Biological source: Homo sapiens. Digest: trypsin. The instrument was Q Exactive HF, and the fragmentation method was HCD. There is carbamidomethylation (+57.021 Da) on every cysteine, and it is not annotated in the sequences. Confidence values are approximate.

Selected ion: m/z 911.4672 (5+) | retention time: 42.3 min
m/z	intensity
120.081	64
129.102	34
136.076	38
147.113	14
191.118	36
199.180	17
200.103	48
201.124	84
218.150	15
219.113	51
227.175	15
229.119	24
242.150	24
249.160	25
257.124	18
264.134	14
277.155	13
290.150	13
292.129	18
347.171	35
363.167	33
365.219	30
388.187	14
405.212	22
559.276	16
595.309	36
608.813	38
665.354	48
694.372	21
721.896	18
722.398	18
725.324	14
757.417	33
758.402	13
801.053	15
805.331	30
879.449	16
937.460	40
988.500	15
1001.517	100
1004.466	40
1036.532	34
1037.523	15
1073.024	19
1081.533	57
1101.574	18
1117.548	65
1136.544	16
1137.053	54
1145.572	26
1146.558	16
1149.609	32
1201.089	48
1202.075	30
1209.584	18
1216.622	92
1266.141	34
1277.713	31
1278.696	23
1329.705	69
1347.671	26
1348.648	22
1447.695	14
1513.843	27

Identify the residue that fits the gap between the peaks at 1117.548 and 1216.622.
The spacing comes out at 99.074. That corresponds to valine (V), residue mass 99.068.

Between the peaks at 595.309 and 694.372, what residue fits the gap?
Delta = 99.063; match: valine (V) (residue mass 99.068).

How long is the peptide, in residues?
39 amino acid residues.

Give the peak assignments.
mz,ion
147.11,y1 +K
218.15,y2 +A
365.22,y3 +F
595.31,y5 +TE
694.37,y6 +V
937.46,y8 +NE
1036.53,y9 +V
1149.61,y10 +L
1277.71,y11 +K
879.45,y15^2
1001.52,y17^2 +PF
1081.53,y18^2 +C
1145.57,y19^2 +Q
1209.58,y20^2 +Q
1266.14,y21^2 +L
1347.67,y22^2 +Y
229.12,b2 +DL
805.33,b7
1004.47,b9 +KA
1117.55,b10 +L
559.28,b10^2
1216.62,b11 +V
608.81,b11^2
1329.71,b12 +L
665.35,b12^2
721.90,b13^2 +I
1513.84,b14 +A
757.42,b14^2
129.10,y1-18
1073.02,y18-17^2
1136.54,y19-18^2
1137.05,y19-17^2
1201.09,y20-17^2
201.12,a2
191.12,AF-28 internal
199.18,LI-28 internal
200.10,AQ internal
219.11,AF internal
227.18,LI internal
242.15,LQ internal
249.16,YL-28 internal
257.12,QQ internal
264.13,QY-28 internal
277.16,YL internal
290.15,AFA internal
292.13,QY internal
347.17,FAQ internal
363.17,AQY internal
405.21,QYL internal
725.32,PFEDHV internal
120.08,imm. F
136.08,imm. Y
722.40,b13^2 M+1

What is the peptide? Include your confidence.
DLGEENFKALVLIAFAQYLQQCPFEDHVKLVNEVTEFAK
Est. probability: 99%

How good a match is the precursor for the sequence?
The error is +0.2 ppm relative to the theoretical m/z of 911.4670.

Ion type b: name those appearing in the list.
b2, b7, b9, b10, b11, b12, b13 and b14.

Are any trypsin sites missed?
2; cleavage was missed after K8 and K29.